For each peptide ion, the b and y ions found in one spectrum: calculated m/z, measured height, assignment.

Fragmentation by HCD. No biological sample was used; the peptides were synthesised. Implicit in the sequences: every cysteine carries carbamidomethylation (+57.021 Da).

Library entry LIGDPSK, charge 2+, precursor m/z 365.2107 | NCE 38
616.330 7 <y6>; 503.246 14 <y5>;
446.225 3 <y4>; 331.198 100 <y3>;
234.145 38 <y2>; 227.175 4 <b2>;
147.113 30 <y1>

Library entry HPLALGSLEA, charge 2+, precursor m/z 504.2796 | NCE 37
918.504 1 <b9>; 789.462 17 <b8>;
676.378 80 <b7>; 589.346 40 <b6>;
532.324 32 <b5>; 419.240 46 <b4>;
348.203 15 <b3>; 338.692 1 <b7 2+>;
295.176 1 <b6 2+>; 266.666 1 <b5 2+>;
235.119 100 <b2>; 219.098 10 <y2>

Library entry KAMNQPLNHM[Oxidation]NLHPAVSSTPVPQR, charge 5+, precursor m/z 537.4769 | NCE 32
993.985 1 <b18 2+>; 950.976 2 <y17 2+>;
950.469 2 <b17 2+>; 906.953 2 <b16 2+>;
897.461 1 <b8>; 857.419 2 <b15 2+>;
825.425 1 <y15 2+>; 783.418 1 <b7>;
773.374 16 <b13 2+>; 704.845 3 <b12 2+>;
696.675 1 <b19 3+>; 670.334 2 <b6>;
662.993 2 <b18 3+>; 648.303 2 <b11 2+>;
634.320 11 <y17 3+>; 633.982 12 <b17 3+>;
604.971 17 <b16 3+>; 596.352 20 <y5>;
591.281 1 <b10 2+>; 573.281 3 <b5>;
571.949 19 <b15 3+>; 550.619 3 <y15 3+>;
548.270 3 <b14 3+>; 517.764 1 <b9 2+>;
515.919 3 <b13 3+>; 499.299 5 <y4>;
445.223 1 <b4>; 400.230 100 <y3>;
331.180 1 <b3>; 303.178 4 <y2>;
298.679 6 <y5 2+>; 200.619 11 <y3 2+>;
200.139 1 <b2>; 175.119 12 <y1>

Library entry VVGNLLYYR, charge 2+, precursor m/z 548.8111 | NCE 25
997.547 9 <y8>; 922.503 1 <b8>;
898.478 100 <y7>; 841.457 6 <y6>;
759.440 1 <b7>; 727.414 10 <y5>;
614.330 29 <y4>; 596.377 1 <b6>;
501.246 21 <y3>; 499.277 6 <y8 2+>;
483.293 5 <b5>; 449.743 1 <y7 2+>;
421.232 1 <y6 2+>; 370.208 5 <b4>;
364.211 1 <y5 2+>; 338.182 7 <y2>;
307.668 1 <y4 2+>; 256.166 5 <b3>;
199.144 43 <b2>; 175.119 3 <y1>

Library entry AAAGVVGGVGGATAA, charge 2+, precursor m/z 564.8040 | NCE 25
1039.553 2 <b14>; 968.516 24 <b13>;
915.489 3 <y12>; 867.468 20 <b12>;
858.468 1 <y11>; 796.431 10 <b11>;
759.400 26 <y10>; 739.410 7 <b10>;
682.388 23 <b9>; 660.331 26 <y9>;
603.310 5 <y8>; 583.320 13 <b8>;
546.288 6 <y7>; 526.298 11 <b7>;
469.277 54 <b6>; 447.220 19 <y6>;
390.198 3 <y5>; 370.208 100 <b5>;
333.177 2 <y4>; 271.140 27 <b4>;
262.140 19 <y3>; 214.119 12 <b3>;
161.092 78 <y2>; 143.081 16 <b2>

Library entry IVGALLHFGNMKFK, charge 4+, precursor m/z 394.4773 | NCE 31
1121.592 7 <y9>; 1008.508 38 <y8>;
871.449 89 <y7>; 724.381 49 <y6>;
681.871 34 <y12 2+>; 667.360 7 <y5>;
653.360 9 <y11 2+>; 617.842 23 <y10 2+>;
561.300 32 <y9 2+>; 553.317 9 <y4>;
504.758 100 <y8 2+>; 436.228 10 <y7 2+>;
435.909 2 <y11 3+>; 422.276 19 <y3>;
412.230 3 <y10 3+>; 374.536 7 <y9 3+>;
341.218 2 <b4>; 336.841 10 <y8 3+>;
334.183 2 <y5 2+>; 294.181 53 <y2>;
213.160 19 <b2>; 147.113 27 <y1>